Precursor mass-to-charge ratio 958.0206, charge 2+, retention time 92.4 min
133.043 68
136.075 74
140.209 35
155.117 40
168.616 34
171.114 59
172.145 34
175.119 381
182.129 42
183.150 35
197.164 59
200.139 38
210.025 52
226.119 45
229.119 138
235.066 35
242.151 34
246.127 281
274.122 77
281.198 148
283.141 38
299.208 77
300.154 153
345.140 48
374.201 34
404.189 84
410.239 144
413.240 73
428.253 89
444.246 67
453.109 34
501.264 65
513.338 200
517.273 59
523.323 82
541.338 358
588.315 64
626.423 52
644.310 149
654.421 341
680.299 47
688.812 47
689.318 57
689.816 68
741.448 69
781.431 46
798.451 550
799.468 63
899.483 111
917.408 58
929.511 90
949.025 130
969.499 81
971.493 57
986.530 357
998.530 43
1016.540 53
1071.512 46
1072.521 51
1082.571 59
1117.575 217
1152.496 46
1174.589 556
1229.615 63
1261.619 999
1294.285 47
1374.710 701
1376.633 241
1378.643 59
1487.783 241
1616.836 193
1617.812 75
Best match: KAVEILSGMSTPLALNDR
Confidence in the match: 0.99
Elemental formula: C82H143N23O27S
Mass error: +1.1 ppm
Backbone bonds with an ion: 13 of 17
From protein: T-complex protein 1 subunit delta (NEMVEDRAFT_v1g176357, A7T288)
Organism: Nematostella vectensis
Neutral mass: 1914.027 Da
Residues whose order the peaks leave open: K1-A2, G8-M9, P12-L13, N16-D17
Assigned peaks: 171.114 (internal AV) | 172.145 (a2) | 175.119 (y1) | 182.129 (b2-H2O) | 200.139 (b2) | 229.119 (internal VE) | 281.198 (b3-H2O) | 299.208 (b3) | 300.154 (internal AVE) | 404.189 (y3) | 410.239 (b4-H2O) | 413.240 (internal AVEI) | 428.253 (b4) | 513.338 (a5) | 517.273 (y4) | 523.323 (b5-H2O) | 541.338 (b5) | 588.315 (y5) | 626.423 (a6) | 654.421 (b6) | 741.448 (b7) | 781.431 (b8-NH3) | 798.451 (y7) | 899.483 (y8) | 929.511 (b9) | 949.025 (precursor-H2O²⁺) | 969.499 (y9-NH3) | 986.530 (y9) | 998.530 (b10-H2O) | 1016.540 (b10) | 1117.575 (b11) | 1174.589 (y11) | 1261.619 (y12) | 1374.710 (y13) | 1487.783 (y14) | 1616.836 (y15)

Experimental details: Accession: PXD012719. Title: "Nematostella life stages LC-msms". Sample: Nematostella vectensis. The protease here was trypsin. Run on Q Exactive, fragmented with HCD.